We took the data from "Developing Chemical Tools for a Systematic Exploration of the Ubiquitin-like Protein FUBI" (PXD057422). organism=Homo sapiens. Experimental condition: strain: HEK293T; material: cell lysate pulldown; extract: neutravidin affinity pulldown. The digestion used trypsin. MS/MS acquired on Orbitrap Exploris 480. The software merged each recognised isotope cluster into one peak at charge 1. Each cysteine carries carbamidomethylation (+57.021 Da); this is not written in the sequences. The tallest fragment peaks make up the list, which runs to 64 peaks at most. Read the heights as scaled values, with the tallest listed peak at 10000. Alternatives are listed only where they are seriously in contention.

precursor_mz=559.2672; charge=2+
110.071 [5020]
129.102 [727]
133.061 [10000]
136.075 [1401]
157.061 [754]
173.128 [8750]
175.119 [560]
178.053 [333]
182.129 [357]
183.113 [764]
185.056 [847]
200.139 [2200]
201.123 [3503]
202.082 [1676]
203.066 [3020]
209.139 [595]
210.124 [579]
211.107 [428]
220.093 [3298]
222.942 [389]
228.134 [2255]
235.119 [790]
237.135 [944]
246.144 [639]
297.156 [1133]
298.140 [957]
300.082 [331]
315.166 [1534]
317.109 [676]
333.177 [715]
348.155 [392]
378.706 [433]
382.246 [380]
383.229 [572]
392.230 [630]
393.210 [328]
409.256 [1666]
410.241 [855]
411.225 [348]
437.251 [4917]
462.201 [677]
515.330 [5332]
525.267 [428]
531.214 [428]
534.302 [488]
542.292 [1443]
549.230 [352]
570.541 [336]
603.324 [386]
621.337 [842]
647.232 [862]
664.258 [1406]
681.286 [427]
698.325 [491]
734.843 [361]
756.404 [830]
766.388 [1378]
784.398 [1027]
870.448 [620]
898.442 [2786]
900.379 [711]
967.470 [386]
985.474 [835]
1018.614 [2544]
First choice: SIVHPSYNSN, near certain
Modified residues: none | Molecular formula: C48H72N14O17 | Precursor error: -0.1 ppm | Bond coverage: 7 of 9 | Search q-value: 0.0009 | Protein: Serine protease 1 (PRSS1, P00760) | Measured neutral mass: 1116.520 Da | Order not shown by the fragments: S1-I2, V3-H4
Ion assignments:
mz,ion
133.06,y1
173.13,a2
110.07,immonium H
437.25,b4
201.12,b2
220.09,y2
203.07,y2-NH3
898.44,b8
202.08,y2-H2O
409.26,a4
664.26,y6-NH3
136.08,immonium Y
766.39,b7-H2O
784.40,b7
237.14,internal-VH
621.34,b6
985.47,b9
756.40,a7
235.12,internal-HP
183.11,b2-H2O
900.38,y8-NH3
462.20,internal-PSYN
317.11,y3-NH3
870.45,a8
209.14,internal-VH-CO
534.30,b5
681.29,y6
348.16,internal-PSY
967.47,b9-H2O
603.32,b6-H2O
549.23,internal-PSYNS